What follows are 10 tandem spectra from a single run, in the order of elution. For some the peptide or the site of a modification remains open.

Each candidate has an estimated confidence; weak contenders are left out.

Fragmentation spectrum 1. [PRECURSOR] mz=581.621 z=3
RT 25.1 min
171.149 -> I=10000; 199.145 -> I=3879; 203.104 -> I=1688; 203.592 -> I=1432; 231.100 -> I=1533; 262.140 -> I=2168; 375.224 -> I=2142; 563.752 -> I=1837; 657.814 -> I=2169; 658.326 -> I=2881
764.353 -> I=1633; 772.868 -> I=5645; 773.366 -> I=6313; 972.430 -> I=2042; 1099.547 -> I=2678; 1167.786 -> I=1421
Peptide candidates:
  VVTESQKEQHSDLDK, probability 0.90
Formula: C72H119N21O29
Explained intensity: 74%
Cleavages seen: 5 of 14
Neutral mass: 1741.841 Da
Fragment matches: y_2 262.140 | y_3 375.224 | y_9 1099.547 | y_11(2+) 657.814 | y_13(2+) 772.868 | b_2 199.145 | y_13-17(2+) 764.353 | a_2 171.149 | y_13(2+) iso1 773.366

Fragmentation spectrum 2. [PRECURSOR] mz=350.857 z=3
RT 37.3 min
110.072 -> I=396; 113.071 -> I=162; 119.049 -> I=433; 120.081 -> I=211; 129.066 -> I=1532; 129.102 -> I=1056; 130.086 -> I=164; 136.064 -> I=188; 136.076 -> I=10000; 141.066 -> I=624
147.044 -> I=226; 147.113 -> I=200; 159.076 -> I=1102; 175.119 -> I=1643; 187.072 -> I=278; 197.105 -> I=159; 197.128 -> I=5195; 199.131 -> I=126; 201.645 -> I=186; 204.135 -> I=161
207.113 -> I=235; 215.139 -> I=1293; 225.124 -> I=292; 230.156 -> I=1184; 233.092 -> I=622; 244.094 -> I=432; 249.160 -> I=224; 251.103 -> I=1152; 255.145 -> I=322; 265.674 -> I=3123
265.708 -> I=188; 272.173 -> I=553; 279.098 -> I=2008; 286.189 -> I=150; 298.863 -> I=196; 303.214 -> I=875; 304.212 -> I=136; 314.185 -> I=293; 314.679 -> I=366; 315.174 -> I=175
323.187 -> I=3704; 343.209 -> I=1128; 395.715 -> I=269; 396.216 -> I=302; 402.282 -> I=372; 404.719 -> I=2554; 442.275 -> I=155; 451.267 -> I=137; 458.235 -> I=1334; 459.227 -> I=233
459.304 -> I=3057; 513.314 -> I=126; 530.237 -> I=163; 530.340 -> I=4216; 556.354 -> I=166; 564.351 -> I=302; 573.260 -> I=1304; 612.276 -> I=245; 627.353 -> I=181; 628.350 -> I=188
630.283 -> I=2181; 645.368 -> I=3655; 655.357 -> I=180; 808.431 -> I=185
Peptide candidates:
  ELYDAGVKR, probability 0.99
Formula: C46H75N13O15
Explained intensity: 69%
Cleavages seen: 7 of 8
Neutral mass: 1049.549 Da
Fragment matches: y_1 175.119 | y_2 303.214 | y_3 402.282 | y_3(2+) 201.645 | y_4 459.304 | y_4(2+) 230.156 | y_5 530.340 | y_5(2+) 265.674 | y_6 645.368 | y_6(2+) 323.187 | y_7 808.431 | y_7(2+) 404.719 | y_2-17 286.189 | y_4-17 442.275 | y_5-17 513.314 | y_6-18 627.353 | y_6-18(2+) 314.185 | y_7-18(2+) 395.715 | b_2-18 225.124 | a_2 215.139 | internal AG 129.066 | internal DA-28 159.076 | internal DA 187.072 | internal DAG 244.094 | internal YD-28 251.103 | internal YD 279.098 | imm Y 136.076

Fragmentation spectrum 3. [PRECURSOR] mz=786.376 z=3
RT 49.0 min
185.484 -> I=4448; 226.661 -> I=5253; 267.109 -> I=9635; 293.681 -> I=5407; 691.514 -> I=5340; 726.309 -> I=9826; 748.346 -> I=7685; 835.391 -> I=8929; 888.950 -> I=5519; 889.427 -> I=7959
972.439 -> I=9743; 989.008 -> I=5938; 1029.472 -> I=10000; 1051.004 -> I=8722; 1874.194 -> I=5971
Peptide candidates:
  SAVGHEYVADVEKHSSQTDAAR, probability 0.60
Neutral mass: 2356.106 Da
Fragment matches: y_7 748.346 | y_8 835.391 | y_9 972.439 | b_10 1029.472 | b_7-18 726.309 | internal HE 267.109

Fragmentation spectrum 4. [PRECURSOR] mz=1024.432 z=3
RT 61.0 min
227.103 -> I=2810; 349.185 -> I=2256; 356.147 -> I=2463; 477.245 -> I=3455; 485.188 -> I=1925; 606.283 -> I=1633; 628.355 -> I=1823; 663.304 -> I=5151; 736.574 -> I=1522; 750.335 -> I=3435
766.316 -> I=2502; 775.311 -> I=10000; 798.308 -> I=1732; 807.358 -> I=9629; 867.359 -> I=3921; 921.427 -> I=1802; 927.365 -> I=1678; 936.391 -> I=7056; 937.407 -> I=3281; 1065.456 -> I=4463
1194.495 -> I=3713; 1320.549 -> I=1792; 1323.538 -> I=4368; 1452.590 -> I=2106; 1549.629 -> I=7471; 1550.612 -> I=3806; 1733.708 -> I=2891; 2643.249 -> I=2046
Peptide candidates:
  VGFSQSESVSGEGSPSPEEEEEGSGEGASSR, probability 0.90
Formula: C122H187N35O58
Explained intensity: 84%
Cleavages seen: 14 of 30
Neutral mass: 3070.274 Da
Fragment matches: y_3 349.185 | y_5 477.245 | y_7 663.304 | y_8 750.335 | y_9 807.358 | y_10 936.391 | y_11 1065.456 | y_12 1194.495 | y_13 1323.538 | y_14 1452.590 | y_15 1549.629 | y_15(2+) 775.311 | y_17 1733.708 | y_17(2+) 867.359 | b_6 606.283 | b_9 921.427 | y_15-18(2+) 766.316 | b_14-18 1320.549 | internal PE 227.103 | internal PEE 356.147 | internal PEEE 485.188

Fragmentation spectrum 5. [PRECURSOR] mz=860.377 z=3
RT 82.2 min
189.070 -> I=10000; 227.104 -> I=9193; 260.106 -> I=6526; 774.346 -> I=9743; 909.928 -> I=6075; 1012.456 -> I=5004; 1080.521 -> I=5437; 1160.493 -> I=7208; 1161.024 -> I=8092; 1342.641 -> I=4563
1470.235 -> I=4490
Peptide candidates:
  MGAPEAGM(ox)AEYLFDKHTLGHGDES, probability 0.60
Neutral mass: 2578.109 Da
Fragment matches: y_10 1080.521 | y_16(2+) 909.928 | y_21(2+) 1160.493 | b_2 189.070 | b_3 260.106 | internal PE 227.104

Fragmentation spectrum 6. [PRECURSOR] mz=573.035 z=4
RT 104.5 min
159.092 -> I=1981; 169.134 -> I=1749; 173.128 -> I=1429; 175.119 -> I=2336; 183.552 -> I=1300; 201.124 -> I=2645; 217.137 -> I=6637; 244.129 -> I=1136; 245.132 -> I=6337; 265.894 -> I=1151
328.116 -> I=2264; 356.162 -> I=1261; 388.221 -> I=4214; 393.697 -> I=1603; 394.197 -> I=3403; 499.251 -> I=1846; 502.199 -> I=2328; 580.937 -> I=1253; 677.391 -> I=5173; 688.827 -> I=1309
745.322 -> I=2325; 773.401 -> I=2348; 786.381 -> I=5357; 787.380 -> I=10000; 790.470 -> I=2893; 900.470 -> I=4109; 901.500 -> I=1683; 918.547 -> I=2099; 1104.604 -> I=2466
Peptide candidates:
  KDPTGMDPDDIWQLSSSLKR, probability 0.90
Formula: C98H157N27O34S
Explained intensity: 34%
Cleavages seen: 8 of 19
Neutral mass: 2288.111 Da
Fragment matches: y_1 175.119 | y_6 677.391 | y_7 790.470 | y_8 918.547 | y_9 1104.604 | b_2 244.129 | b_5 499.251 | b_7 745.322 | y_8-17 901.500 | internal DPD 328.116 | internal PTGMD 502.199 | imm W 159.092

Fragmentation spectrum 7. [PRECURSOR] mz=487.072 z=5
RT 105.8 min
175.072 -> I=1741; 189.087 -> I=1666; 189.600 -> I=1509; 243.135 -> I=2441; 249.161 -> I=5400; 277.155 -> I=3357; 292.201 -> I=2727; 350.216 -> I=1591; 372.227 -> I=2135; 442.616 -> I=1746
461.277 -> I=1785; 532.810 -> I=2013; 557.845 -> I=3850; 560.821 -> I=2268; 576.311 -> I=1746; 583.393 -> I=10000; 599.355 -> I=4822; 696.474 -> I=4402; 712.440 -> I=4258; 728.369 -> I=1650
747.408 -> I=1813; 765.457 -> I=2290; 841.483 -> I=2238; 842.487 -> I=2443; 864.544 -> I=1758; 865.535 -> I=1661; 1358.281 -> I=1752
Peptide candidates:
  SSEYERIEIPIHIVPHITIGK, probability 0.60
Neutral mass: 2430.324 Da
Fragment matches: y_7 765.457 | y_8 864.544 | y_10(2+) 557.845 | y_10(3+) 372.227 | b_2 175.072

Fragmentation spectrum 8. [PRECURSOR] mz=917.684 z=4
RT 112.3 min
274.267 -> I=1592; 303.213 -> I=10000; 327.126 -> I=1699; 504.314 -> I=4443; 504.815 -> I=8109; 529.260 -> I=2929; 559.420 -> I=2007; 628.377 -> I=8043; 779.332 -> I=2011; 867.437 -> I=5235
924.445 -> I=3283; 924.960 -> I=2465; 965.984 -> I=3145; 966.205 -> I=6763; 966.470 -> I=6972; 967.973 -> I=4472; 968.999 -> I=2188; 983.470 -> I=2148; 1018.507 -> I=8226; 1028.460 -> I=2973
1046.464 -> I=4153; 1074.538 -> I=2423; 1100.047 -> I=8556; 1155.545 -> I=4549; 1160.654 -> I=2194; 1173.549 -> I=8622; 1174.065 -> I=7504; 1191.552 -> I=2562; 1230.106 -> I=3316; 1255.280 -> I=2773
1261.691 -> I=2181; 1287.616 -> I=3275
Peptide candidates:
  LDSTGELDNTYIFYTSDNGYHTGQFSLPIDKR, probability 0.90
Formula: C163H239N41O56
Explained intensity: 47%
Cleavages seen: 11 of 31
Neutral mass: 3666.707 Da
Fragment matches: y_2 303.213 | y_5 628.377 | y_10 1160.654 | y_11 1261.691 | y_16(2+) 924.445 | y_17(2+) 967.973 | y_18(2+) 1018.507 | y_19(2+) 1100.047 | y_20(2+) 1173.549 | y_21(2+) 1230.106 | b_10 1046.464 | b_10-18 1028.460

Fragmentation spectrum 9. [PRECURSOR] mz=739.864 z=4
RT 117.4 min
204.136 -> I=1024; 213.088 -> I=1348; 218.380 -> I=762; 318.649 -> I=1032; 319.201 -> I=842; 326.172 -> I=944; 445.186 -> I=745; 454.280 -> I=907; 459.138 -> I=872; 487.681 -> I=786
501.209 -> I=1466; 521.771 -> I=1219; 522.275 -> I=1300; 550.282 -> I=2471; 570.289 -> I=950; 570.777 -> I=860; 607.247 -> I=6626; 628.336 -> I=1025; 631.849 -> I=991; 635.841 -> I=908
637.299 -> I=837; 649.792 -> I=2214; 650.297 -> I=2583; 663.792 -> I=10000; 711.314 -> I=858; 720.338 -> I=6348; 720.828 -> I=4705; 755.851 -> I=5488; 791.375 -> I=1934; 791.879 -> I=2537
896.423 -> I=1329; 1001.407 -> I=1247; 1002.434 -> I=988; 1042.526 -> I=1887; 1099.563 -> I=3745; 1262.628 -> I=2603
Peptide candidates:
  HVFDHYSDPDLLAALYGPDFTQHLGK, probability 0.90
Formula: C137H194N34O40
Explained intensity: 72%
Cleavages seen: 12 of 25
Neutral mass: 2955.427 Da
Fragment matches: y_2 204.136 | y_4 454.280 | y_9 1042.526 | y_9(2+) 521.771 | y_10 1099.563 | y_10(2+) 550.282 | y_11 1262.628 | b_5(2+) 318.649 | b_8 1001.407 | b_8(2+) 501.209 | b_10(2+) 607.247 | b_11(2+) 663.792 | b_12(2+) 720.338 | b_13(2+) 755.851 | b_14(2+) 791.375 | b_12-18(2+) 711.314 | internal DP 213.088 | internal PDL 326.172 | y_9(2+) iso1 522.275 | b_14(2+) iso1 791.879

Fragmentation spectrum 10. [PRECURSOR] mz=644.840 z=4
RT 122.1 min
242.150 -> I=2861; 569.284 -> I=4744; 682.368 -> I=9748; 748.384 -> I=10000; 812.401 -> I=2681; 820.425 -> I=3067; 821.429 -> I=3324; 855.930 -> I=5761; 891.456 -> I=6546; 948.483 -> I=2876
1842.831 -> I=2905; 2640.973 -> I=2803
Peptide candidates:
  REPWLLASQYQDAIRDALFQR, probability 0.90
Formula: C116H178N34O33
Explained intensity: 64%
Cleavages seen: 5 of 20
Neutral mass: 2575.331 Da
Fragment matches: y_12(2+) 748.384 | y_14(2+) 855.930 | y_15(2+) 891.456 | b_4 569.284 | b_5 682.368

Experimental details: The biological material was derived from Mus musculus. Cleavage enzyme: trypsin. Run on Orbitrap Exploris 480, fragmented with HCD.